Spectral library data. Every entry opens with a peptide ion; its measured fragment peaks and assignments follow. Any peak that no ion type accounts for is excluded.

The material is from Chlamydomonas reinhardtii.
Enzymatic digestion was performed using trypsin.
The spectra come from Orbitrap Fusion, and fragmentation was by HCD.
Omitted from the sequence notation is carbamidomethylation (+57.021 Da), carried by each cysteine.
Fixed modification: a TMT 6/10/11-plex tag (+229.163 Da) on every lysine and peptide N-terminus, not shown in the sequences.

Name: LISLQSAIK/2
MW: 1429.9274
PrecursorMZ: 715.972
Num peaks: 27
230.171 88 whole tag
315.259 32 a1
343.255 85 b1
376.276 84 y1
428.344 13 a2
456.339 64 b2
489.361 31 y2
525.360 6 b3-H2O
543.371 42 b3
560.399 28 y3
628.461 9 a4
638.444 10 b4-H2O
647.432 54 y4
656.456 32 b4
706.973 25 precursor-H2O++
756.521 9 a5
758.458 11 y5-NH3
775.493 40 y5
784.518 45 b5
871.551 21 b6
888.575 22 y6
924.572 10 b7-H2O
942.585 36 b7
975.605 100 y7
1027.675 6 a8
1055.674 36 b8
1088.689 79 y8
Confidence in the match: 99%

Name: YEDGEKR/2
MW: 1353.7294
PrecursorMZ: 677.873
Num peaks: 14
175.119 18 y1
230.170 30 whole tag
359.724 20 y4++
522.277 8 b2
532.378 30 y2
590.817 7 b6++
637.306 44 b3
668.867 58 precursor-H2O++
669.363 100 precursor-NH3++
701.413 5 y4-NH3
718.443 53 y4
823.372 24 b5
833.476 10 y5
962.520 10 y6
Confidence in the match: 90%